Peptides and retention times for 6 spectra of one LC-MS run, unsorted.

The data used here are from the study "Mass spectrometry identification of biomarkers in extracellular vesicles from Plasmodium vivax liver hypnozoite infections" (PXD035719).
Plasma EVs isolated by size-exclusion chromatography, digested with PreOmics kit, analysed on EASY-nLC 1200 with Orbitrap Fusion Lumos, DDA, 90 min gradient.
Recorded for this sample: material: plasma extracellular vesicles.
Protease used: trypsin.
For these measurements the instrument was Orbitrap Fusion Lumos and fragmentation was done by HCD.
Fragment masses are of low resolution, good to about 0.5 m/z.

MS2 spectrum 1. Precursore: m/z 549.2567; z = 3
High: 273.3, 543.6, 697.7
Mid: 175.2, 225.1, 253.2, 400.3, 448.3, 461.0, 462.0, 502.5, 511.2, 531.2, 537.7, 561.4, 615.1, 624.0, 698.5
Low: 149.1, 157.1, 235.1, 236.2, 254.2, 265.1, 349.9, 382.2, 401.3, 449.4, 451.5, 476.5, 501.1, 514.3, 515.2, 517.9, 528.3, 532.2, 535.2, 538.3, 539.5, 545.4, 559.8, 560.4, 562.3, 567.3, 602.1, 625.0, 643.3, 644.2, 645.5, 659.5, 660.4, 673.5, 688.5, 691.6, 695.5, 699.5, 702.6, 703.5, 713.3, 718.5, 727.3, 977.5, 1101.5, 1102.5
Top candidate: DHFQDTLEDVRDR (prob. 0.99)
Annotation:
| m/z | ion |
|---|---|
| 157.1 | y1-H2O |
| 175.2 | y1 |
| 225.1 | a2 |
| 235.1 | b2-H2O |
| 253.2 | b2 |
| 273.3 | y4²⁺ |
| 382.2 | b3-H2O |
| 400.3 | b3 |
| 401.3 | b3 M+1 |
| 502.5 | y8²⁺ |
| 511.2 | y12³⁺ or b4-NH3 |
| 543.6 | precursor-H2O³⁺ |
| 545.4 | y4 |
| 559.8 | y9²⁺ |
| 624.0 | y10²⁺ |
| 643.3 | b5 |
| 660.4 | y5 |
| 697.7 | y11²⁺ |
| 1101.5 | b9 |
| 1102.5 | b9 M+1 |
tR = 47.8 min

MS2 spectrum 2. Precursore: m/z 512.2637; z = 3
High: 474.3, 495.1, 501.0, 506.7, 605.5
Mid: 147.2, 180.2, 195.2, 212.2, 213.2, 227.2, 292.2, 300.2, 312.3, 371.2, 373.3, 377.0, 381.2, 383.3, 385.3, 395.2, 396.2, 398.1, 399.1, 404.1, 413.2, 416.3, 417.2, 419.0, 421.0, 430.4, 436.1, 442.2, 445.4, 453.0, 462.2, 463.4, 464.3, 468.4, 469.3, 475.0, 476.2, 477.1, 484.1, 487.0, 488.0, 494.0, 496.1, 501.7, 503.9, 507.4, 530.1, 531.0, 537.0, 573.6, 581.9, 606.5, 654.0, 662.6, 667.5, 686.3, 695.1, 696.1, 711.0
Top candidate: NPNHFRPEGLPEK (prob. 0.95)
Annotation:
| m/z | ion |
|---|---|
| 147.2 | y1 |
| 212.2 | b2 |
| 373.3 | y3 |
| 385.3 | y7²⁺ |
| 463.4 | y8²⁺ or b4 |
| 474.3 | y12³⁺ |
| 506.7 | precursor-H2O³⁺ |
| 537.0 | y9²⁺ |
| 581.9 | b10²⁺ |
| 605.5 | y10²⁺ |
| 662.6 | y11²⁺ |
| 695.1 | b12²⁺ |
| 711.0 | y12²⁺ |
tR = 28.7 min

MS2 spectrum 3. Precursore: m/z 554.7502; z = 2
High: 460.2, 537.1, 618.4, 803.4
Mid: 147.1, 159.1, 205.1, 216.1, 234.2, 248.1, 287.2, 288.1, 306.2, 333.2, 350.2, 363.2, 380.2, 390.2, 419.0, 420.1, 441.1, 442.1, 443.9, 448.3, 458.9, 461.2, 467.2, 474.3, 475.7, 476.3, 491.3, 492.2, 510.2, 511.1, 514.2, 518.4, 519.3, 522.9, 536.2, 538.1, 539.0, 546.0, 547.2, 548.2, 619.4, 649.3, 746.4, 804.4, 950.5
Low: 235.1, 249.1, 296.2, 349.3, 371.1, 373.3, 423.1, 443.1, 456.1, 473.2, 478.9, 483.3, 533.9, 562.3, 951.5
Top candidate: ASM[+15.9949]GQASPESK (prob. 0.99)
Annotation:
| m/z | ion |
|---|---|
| 147.1 | y1 |
| 159.1 | b2 |
| 216.1 | y2-H2O |
| 234.2 | y2 |
| 288.1 | b3-H2O |
| 306.2 | b3 |
| 363.2 | b4 or y3 |
| 460.2 | y4 |
| 473.2 | b5-H2O |
| 475.7 | y9²⁺ |
| 491.3 | b5 |
| 519.3 | y10²⁺ |
| 546.0 | precursor-H2O²⁺ |
| 547.2 | y5 |
| 548.2 | y5 M+1 |
| 562.3 | b6 |
| 618.4 | y6 |
| 619.4 | y6 M+1 |
| 649.3 | b7 |
| 746.4 | y7 |
| 803.4 | y8 |
| 804.4 | y8 M+1 |
| 950.5 | y9 |
tR = 2.9 min

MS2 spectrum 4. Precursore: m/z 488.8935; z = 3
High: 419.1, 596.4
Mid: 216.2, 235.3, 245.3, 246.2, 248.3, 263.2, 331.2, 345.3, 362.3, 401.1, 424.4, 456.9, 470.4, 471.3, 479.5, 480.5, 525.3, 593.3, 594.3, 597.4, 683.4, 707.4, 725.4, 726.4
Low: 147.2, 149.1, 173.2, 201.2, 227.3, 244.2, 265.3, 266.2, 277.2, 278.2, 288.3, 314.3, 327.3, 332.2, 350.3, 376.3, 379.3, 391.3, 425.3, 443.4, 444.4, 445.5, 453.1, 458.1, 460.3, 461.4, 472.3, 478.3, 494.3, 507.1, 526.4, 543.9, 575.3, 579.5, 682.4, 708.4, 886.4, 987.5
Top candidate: VYSQDFEAYNTK (prob. 0.99)
Annotation:
| m/z | ion |
|---|---|
| 147.2 | y1 |
| 235.3 | a2 |
| 245.3 | b2-H2O |
| 248.3 | y2 |
| 263.2 | b2 |
| 345.3 | y3-NH3 |
| 350.3 | b3 |
| 362.3 | y3 |
| 460.3 | b4-H2O |
| 461.4 | b4-NH3 |
| 478.3 | b4 |
| 494.3 | y8²⁺ |
| 525.3 | y4 |
| 526.4 | y4 M+1 |
| 575.3 | b5-H2O |
| 579.5 | y5-NH3 |
| 593.3 | b5 |
| 594.3 | b5 M+1 |
| 596.4 | y5 |
| 597.4 | y5 M+1 |
| 683.4 | y11²⁺ |
| 707.4 | y6-H2O |
| 725.4 | y6 |
| 726.4 | y6 M+1 |
| 987.5 | y8 |
tR = 50.0 min

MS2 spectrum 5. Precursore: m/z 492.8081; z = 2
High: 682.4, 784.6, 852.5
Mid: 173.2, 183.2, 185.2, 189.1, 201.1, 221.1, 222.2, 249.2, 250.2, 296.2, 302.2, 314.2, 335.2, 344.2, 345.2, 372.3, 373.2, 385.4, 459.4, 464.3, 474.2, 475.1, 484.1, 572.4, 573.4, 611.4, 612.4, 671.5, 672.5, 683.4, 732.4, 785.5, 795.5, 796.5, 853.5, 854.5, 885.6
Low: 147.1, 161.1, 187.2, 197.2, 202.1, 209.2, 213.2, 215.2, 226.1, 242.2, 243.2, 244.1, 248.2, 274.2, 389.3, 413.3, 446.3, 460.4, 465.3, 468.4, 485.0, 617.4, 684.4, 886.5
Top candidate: VTLVLSPQK (prob. 0.99)
Annotation:
| m/z | ion |
|---|---|
| 147.1 | y1 |
| 173.2 | a2 |
| 183.2 | b2-H2O |
| 201.1 | b2 |
| 296.2 | b3-H2O |
| 314.2 | b3 |
| 372.3 | y3 |
| 373.2 | y3 M+1 |
| 413.3 | b4 |
| 459.4 | y4 |
| 460.4 | y4 M+1 |
| 484.1 | precursor-H2O²⁺ |
| 572.4 | y5 |
| 573.4 | y5 M+1 |
| 671.5 | y6 |
| 672.5 | y6 M+1 |
| 784.6 | y7 |
| 785.5 | y7 M+1 |
| 885.6 | y8 |
| 886.5 | y8 M+1 |
tR = 52.4 min

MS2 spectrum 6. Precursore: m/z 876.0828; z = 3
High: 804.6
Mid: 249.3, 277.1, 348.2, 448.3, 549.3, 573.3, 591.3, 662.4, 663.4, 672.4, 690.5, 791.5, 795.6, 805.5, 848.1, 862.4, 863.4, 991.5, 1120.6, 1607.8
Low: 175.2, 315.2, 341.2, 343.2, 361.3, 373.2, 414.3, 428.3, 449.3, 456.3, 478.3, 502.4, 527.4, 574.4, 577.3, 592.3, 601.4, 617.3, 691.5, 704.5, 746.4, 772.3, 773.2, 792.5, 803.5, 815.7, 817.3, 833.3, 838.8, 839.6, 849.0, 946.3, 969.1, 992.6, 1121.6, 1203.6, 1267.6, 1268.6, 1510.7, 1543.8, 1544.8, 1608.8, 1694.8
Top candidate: LYAATAVIESPGGEM[+15.9949]EEAELTSWR (prob. 0.99)
Annotation:
| m/z | ion |
|---|---|
| 175.2 | y1 |
| 249.3 | a2 |
| 277.1 | b2 |
| 343.2 | y2-H2O |
| 348.2 | b3 |
| 361.3 | y2 |
| 448.3 | y3 |
| 449.3 | y3 M+1 |
| 549.3 | y4 |
| 573.3 | b6-H2O |
| 574.4 | b6-H2O M+1 |
| 591.3 | b6 |
| 592.3 | b6 M+1 |
| 662.4 | y5 |
| 663.4 | y5 M+1 |
| 672.4 | b7-H2O |
| 690.5 | b7 |
| 691.5 | b7 M+1 |
| 791.5 | y6 |
| 792.5 | y6 M+1 |
| 795.6 | y14-H2O²⁺ |
| 803.5 | b8 |
| 804.6 | y14²⁺ |
| 848.1 | y15²⁺ |
| 862.4 | y7 |
| 863.4 | y7 M+1 |
| 969.1 | y17²⁺ |
| 991.5 | y8 |
| 992.6 | y8 M+1 |
| 1120.6 | y9 |
| 1121.6 | y9 M+1 |
| 1267.6 | y10 |
| 1268.6 | y10 M+1 |
| 1510.7 | y13 |
| 1607.8 | y14 |
| 1608.8 | y14 M+1 |
| 1694.8 | y15 |
tR = 91.1 min